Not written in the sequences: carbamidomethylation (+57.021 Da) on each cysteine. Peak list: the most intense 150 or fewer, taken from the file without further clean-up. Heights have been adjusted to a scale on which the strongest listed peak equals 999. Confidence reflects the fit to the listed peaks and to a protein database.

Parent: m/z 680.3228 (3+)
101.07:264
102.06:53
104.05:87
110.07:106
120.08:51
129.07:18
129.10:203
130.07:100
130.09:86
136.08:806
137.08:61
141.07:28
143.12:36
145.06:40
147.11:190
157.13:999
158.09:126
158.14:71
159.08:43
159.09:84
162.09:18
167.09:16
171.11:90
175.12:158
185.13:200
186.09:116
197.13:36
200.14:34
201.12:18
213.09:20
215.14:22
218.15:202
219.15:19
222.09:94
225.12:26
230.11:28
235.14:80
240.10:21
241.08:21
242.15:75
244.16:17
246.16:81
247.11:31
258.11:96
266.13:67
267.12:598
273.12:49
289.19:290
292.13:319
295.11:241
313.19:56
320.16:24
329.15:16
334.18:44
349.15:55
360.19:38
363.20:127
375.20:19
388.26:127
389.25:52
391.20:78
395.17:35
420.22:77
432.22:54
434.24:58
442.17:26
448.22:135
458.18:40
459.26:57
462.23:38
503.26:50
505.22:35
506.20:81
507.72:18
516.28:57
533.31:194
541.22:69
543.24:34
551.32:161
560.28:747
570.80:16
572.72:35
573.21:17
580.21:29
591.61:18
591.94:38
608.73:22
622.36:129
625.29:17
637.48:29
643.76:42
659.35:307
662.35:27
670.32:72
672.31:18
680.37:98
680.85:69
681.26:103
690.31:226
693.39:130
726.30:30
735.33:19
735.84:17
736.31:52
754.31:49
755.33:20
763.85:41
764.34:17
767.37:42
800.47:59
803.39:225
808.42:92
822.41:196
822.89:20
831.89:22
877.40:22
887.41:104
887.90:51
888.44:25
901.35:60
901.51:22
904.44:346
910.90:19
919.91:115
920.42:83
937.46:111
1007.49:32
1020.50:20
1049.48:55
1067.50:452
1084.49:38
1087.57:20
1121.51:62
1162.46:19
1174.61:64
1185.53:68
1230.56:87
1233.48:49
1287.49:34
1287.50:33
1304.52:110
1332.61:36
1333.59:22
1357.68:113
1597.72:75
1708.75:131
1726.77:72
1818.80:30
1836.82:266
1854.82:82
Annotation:
imm Q	101.07
imm E	102.06
imm M	104.05
imm H	110.07
imm F	120.08
y1-H2O	129.10
y1-NH3	130.09
imm Y	136.08
imm Y iso1	137.08
y1	147.11
a2	157.13
a2 iso1	158.14
b2	185.13
y2-H2O	200.14
y2-NH3	201.12
y2	218.15
y2 iso1	219.15
int EAG-H2O	240.10
int VAA	242.15
int EAG	258.11
y3	289.19
b3	313.19
int QEA	329.15
int AYV	334.18
y4	388.26
int EAGH	395.17
b10-NH3(2+)	543.24
y5	551.32
y6	622.36
b7-NH3	690.31
y7	693.39
y13(2+)	735.33
y13(2+) iso1	735.84
b14-NH3(2+)	736.31
y14-NH3(2+)	755.33
y14(2+)	763.85
y8	808.42
y9-NH3	920.42
y9	937.46
y10-CH4SO	1020.50
y10	1084.49
y11	1185.53
y12	1332.61
y15	1597.72
y16-H2O	1708.75
y16	1726.77
y17-H2O	1836.82
y17	1854.82
Potential peptides:
* AIQEAGHFTM(ox)EDAAYVAAK: 99%
Formula: C89H135N23O30S | Calculated monoisotopic mass: 2037.9466 Da | Explained intensity: 42% | Cleavages seen: 17 of 18 | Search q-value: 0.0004 | Protein match: propanoyl-CoA C-acyltransferase (Tb08.26A17.500, Q57XD5) | Position in protein: 189-207 | Taxon: Trypanosoma brucei | Precursor neutral mass: 2037.947 Da | Residues the ladder does not order: A1-I2

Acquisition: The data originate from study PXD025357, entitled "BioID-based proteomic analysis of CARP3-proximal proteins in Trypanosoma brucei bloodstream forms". Sampled organism(s): Trypanosoma brucei. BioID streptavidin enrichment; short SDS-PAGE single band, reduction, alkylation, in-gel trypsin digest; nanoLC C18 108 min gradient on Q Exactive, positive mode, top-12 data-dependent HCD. Sample conditions: material: cells; time: bloodstream form. The enzyme used for digestion was trypsin. Acquisition instrument: Q Exactive. The software merged each recognised isotope cluster into one peak at charge 1.